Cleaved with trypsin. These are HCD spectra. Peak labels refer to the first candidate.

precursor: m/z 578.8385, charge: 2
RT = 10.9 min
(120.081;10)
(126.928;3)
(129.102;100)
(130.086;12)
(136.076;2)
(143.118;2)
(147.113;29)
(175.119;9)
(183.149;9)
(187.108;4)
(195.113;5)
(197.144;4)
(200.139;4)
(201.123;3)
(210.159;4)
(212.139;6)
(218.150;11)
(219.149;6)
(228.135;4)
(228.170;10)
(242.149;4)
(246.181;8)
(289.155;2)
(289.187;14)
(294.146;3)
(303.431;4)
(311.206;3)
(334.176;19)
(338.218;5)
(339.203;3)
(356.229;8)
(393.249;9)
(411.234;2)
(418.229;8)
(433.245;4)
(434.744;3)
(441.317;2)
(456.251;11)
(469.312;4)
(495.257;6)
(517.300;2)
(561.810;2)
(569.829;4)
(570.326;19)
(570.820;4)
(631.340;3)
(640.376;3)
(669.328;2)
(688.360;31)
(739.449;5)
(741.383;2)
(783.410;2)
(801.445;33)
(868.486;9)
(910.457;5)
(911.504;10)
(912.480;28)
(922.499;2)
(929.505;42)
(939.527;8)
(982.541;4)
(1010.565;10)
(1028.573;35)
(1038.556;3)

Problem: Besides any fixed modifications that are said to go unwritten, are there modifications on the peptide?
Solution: No reportable modification.

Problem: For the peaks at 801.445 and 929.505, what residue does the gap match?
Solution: The step is 128.060; glutamine (Q) has residue mass 128.059 and matches it.

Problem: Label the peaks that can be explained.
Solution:
m/z 129.10: y1-18
m/z 929.51: y9
m/z 1028.57: y10
m/z 801.45: y8
m/z 688.36: y7
m/z 147.11: y1
m/z 912.48: y9-17
m/z 570.33: prec-17^2
m/z 289.19: y3
m/z 130.09: y1-17
m/z 456.25: y9-18^2
m/z 218.15: y2
m/z 228.17: b2
m/z 1010.57: b10
m/z 868.49: b8
m/z 418.23: y4
m/z 939.53: b9
m/z 356.23: b3
m/z 338.22: b3-18
m/z 739.45: b7
m/z 210.16: b2-18
m/z 228.14: internal-VQ
m/z 569.83: prec-18^2
m/z 242.15: internal-QL
m/z 469.31: b4
m/z 200.14: y2-18
m/z 640.38: b6
m/z 339.20: b3-17
m/z 631.34: y6
m/z 434.74: b8^2
m/z 201.12: y2-17
m/z 441.32: a4
m/z 517.30: y5
m/z 922.50: b9-17

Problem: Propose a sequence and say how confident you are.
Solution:
1) KVQLGNVEAAK | 0.99

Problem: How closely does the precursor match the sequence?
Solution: The expected m/z is 578.8379, making the error +1.1 ppm.

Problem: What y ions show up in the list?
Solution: y1, y2, y3, y4, y5, y6, y7, y8, y9 and y10.

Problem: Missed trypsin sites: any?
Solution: 1 missed: after K1.

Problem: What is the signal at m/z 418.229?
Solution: You are looking at y4 at m/z 418.229, which corresponds to the last 4 residues (EAAK), charge 1+.